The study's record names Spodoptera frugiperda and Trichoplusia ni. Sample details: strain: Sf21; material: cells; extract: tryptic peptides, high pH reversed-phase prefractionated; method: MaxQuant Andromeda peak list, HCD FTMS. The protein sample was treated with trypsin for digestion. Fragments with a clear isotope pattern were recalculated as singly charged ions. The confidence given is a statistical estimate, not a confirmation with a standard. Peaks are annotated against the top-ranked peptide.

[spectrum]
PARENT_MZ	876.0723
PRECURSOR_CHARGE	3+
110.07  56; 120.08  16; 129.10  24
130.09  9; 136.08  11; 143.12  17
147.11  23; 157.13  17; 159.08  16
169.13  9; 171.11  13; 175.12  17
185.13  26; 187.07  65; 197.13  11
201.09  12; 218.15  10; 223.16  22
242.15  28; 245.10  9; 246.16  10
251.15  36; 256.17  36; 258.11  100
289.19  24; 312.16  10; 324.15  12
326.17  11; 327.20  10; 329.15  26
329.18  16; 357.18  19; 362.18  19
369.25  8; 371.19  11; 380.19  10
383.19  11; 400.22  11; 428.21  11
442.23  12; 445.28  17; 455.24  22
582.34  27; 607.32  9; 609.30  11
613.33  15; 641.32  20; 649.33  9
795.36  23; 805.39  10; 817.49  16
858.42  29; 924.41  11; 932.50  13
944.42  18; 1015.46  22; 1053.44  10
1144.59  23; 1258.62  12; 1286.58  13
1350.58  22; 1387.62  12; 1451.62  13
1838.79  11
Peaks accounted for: y1 (147.11), y2 (218.15), y3 (289.19), y5 (445.28), y6 (582.34), y9 (944.42), y10 (1015.46), y13 (1350.58), y14 (1451.62), b2 (187.07), b3 (258.11), b4 (357.18), b5 (428.21), y1-H2O (129.10), y1-NH3 (130.09), y13-CH4SO (1286.58), y14-CH4SO (1387.62), b13-H2O (1258.62), a2 (159.08), a4 (329.18), a5 (400.22), int AVA (242.15), int ALA (256.17), int ALAI (369.25), int EAVA (371.19), imm H (110.07)
Putative peptide: GEAVALAIAM[Oxidation]MTTSTM[Oxidation]ASC[Carbamidomethyl]DHGVAAK
How sure: 55%
Alternatives: GEAVALAIAMM[Oxidation]TTSTM[Oxidation]ASC[Carbamidomethyl]DHGVAAK - 40%
Protein's organism: Spodoptera frugiperda